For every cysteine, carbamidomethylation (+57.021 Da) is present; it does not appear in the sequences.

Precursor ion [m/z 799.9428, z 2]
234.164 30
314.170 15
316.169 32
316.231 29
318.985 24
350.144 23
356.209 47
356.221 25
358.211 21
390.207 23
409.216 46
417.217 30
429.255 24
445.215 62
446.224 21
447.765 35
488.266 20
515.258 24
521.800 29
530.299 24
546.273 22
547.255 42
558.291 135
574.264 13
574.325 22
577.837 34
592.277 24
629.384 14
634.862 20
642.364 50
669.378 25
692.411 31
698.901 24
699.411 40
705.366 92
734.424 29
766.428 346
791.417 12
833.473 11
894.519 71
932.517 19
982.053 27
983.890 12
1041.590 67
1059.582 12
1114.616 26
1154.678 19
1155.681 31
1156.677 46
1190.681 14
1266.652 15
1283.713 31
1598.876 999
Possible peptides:
- MALELFKPFIYAR (prob. 0.99)
Modifications: none
Bond coverage: 9 of 12
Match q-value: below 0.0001
Protein match: DNA-directed RNA polymerase subunit beta' (rpoC, Q9AAU1)
Organism: Caulobacter vibrioides
Annotated peaks: 1598.876 [precursor], 766.428 [y6], 558.291 [b5], 705.366 [b6], 894.519 [y7], 1041.590 [y8], 445.215 [b4], 642.364 [y10²⁺], 409.216 [y3], 447.765 [y7²⁺], 577.837 [y9²⁺], 316.169 [b3], 1283.713 [y10], 417.217 [a4], 734.424 [y12²⁺], 356.221 [internal LEL], 669.378 [y5], 698.901 [y11²⁺], 530.299 [b9-H2O²⁺], 358.211 [internal PFI], 1154.678 [y9], 314.170 [internal ALE], 1190.681 [b10], 1059.582 [b9-H2O], 791.417 [precursor-NH3²⁺], 833.473 [b7]

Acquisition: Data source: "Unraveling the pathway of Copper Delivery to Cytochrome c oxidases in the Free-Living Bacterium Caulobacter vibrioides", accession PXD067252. Sample: Caulobacter vibrioides NA1000. Sample conditions: strain: NA1000; material: whole cells. Enzyme: trypsin. Measured on timsTOF Pro.